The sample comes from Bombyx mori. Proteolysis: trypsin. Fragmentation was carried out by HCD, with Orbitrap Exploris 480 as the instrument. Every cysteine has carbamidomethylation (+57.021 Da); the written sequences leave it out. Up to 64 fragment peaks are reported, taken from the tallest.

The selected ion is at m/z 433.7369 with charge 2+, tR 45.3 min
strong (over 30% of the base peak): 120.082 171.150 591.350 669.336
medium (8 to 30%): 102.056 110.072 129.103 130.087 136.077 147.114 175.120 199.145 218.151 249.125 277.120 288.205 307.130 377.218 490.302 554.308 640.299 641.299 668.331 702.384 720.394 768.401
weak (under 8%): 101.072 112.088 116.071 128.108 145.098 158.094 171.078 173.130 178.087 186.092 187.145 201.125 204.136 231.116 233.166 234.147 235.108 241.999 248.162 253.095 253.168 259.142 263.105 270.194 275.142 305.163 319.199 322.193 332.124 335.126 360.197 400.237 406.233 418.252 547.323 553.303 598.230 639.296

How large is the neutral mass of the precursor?
865.459 Da, the result of (m/z minus 1.00728) times 2.

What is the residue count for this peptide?
Its length is 8 residues.

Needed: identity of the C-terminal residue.
Residue: lysine (K).

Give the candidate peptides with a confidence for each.
VVDFSTAK
Reliability: firm, 99%

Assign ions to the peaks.
120.08	immonium F
171.15	a2+
129.10	y1-H2O+
147.11	y1+
199.15	b2+
668.33	y6+
130.09	y1-NH3+
218.15	y2+
319.20	y3+
406.23	y4+
553.30	y5+
201.13	y2-NH3+